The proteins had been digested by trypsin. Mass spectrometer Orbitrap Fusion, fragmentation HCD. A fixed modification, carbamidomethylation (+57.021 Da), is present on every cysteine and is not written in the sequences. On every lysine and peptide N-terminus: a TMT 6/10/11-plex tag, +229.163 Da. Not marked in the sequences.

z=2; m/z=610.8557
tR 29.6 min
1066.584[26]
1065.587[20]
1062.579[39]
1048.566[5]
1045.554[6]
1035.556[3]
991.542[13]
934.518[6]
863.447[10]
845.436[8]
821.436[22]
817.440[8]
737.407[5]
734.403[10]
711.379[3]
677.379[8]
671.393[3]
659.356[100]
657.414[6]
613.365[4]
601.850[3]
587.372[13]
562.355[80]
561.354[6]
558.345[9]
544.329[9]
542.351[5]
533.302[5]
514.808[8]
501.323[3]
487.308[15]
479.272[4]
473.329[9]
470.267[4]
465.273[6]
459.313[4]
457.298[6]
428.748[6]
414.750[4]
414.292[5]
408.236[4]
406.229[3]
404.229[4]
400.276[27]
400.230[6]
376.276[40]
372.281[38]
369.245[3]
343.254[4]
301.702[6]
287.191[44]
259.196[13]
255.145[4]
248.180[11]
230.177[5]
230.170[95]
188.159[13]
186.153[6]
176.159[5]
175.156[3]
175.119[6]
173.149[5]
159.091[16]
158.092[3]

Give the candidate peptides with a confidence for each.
{"GISGDWK": "98%"}

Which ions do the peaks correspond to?
159.091 imm W
230.170 intact tag
259.196 a1
287.191 b1
372.281 a2
376.276 y1
400.276 b2
459.313 a3
487.308 b3
544.329 b4
562.355 y2
601.850 p-H2O²⁺
659.356 b5
677.379 y3
734.403 y4
817.440 a6
821.436 y5
845.436 b6
934.518 y6

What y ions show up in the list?
y1, y2, y3, y4, y5 and y6.